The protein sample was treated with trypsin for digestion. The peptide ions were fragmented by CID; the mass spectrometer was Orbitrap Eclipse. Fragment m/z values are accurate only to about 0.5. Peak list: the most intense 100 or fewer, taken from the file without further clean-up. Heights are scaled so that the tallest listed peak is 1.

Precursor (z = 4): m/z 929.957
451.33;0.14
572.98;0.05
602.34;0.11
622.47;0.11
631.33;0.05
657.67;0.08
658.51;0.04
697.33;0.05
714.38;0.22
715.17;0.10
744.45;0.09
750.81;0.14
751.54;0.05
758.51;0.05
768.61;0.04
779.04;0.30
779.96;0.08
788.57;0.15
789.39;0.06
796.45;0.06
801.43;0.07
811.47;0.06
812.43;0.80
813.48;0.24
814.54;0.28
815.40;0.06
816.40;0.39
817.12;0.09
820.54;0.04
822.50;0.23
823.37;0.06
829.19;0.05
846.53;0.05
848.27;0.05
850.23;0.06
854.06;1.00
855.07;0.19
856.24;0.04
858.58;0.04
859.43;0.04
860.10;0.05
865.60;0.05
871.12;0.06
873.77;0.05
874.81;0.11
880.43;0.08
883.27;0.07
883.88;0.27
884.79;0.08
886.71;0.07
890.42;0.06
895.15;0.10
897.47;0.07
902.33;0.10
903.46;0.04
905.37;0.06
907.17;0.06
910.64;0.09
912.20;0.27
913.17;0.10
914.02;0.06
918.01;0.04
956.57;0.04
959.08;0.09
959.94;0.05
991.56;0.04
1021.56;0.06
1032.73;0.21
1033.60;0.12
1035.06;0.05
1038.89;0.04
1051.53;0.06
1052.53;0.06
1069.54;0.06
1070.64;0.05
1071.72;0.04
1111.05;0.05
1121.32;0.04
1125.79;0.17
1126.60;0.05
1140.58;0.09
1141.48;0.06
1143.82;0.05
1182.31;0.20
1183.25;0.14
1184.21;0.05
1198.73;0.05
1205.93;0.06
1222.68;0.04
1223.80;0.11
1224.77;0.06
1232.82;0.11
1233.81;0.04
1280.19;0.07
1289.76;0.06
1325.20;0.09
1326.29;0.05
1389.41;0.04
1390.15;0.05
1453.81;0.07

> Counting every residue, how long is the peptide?
Length: 26 residues.

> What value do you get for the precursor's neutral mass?
A neutral mass of 3715.799 Da follows from (m/z − 1.00728) × 4.

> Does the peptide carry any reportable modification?
Yes. The peptide carries the following: a TMTpro tag on the N-terminus, carbamidomethylation on C13, trioxidation on C25 and a TMTpro tag on K26.

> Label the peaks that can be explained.
451.33,y1 +K(+304.21)
602.34,y2 +C(+47.98)
812.43,y4 +PI
1069.54,y6 +EQ
1140.58,y7 +A
622.47,b8++
657.67,b9++ +A
714.38,b10++ +L
779.04,b11++ +E
814.54,b12++ +A
959.08,b14++ +C(+57.02)E
1032.73,b15++ +F
1125.79,b16++ +W
1182.31,b17++ +L
1232.82,b18++ +T
1051.53,y6-H2O
631.33,b3-H2O
1223.80,b18-H2O++
813.48,y4 M+1
1141.48,y7 M+1

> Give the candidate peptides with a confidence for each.
1. (+304.21)-TQDHDENVALEAC(+57.02)EFWLTLAEQPIC(+47.98)K(+304.21) - 0.90